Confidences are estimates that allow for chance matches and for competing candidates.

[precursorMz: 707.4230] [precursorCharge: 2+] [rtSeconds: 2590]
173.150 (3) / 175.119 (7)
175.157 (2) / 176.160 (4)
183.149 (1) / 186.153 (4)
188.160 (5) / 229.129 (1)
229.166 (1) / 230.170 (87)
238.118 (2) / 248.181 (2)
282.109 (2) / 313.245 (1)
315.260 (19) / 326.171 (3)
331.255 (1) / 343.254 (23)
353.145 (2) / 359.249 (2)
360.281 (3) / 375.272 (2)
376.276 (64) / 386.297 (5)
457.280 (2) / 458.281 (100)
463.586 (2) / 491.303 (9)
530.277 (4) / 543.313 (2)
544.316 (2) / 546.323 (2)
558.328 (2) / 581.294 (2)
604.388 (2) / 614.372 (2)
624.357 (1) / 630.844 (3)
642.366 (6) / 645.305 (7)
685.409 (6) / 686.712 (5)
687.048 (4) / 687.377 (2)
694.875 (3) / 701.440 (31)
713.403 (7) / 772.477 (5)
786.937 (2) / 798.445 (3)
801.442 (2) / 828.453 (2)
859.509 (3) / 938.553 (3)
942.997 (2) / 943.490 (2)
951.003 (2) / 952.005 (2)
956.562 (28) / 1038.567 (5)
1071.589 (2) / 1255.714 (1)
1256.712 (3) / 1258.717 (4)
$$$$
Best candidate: (tmt)-IDPSAPLDK(tmt), 99%
Chemical formula: C58[13C]8H110N12[15N]2O19 | Calculated mass: 1412.8281 Da | Precursor error: +2.4 ppm | Backbone bonds with an ion: 8 of 8 | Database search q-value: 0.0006 | Protein: Alcohol dehydrogenase class-3 (Adh5, P28474) | Residues: 160-168 | Organism: Mus musculus | Order not fixed by the main ion series: none
Labelled peaks:
376.28  y1
491.30  y2
604.39  y3
701.44  y4
772.48  y5
859.51  y6
956.56  y7
1071.59  y8
343.25  b1
458.28  b2
642.37  b4
713.40  b5
1038.57  b8
359.25  y1-NH3
938.55  y7-H2O
624.36  b4-H2O
315.26  a1
614.37  a4
685.41  a5
326.17  int(PLD)
581.29  int(PSAPLD)
230.17  whole tag

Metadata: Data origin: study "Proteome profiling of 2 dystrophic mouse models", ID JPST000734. Species sampled: Mus musculus. Sample conditions: strain: C57BL/6 background; material: tibialis anterior muscle; health: mixed: healthy and Duchenne muscular dystrophy models; time: 80 weeks of age; multiplexed genotypes: wild type, mdx, mdx52 (3 mice each); fraction: IEF fraction 23. For digestion, trypsin was used. Setup: Q Exactive, HCD.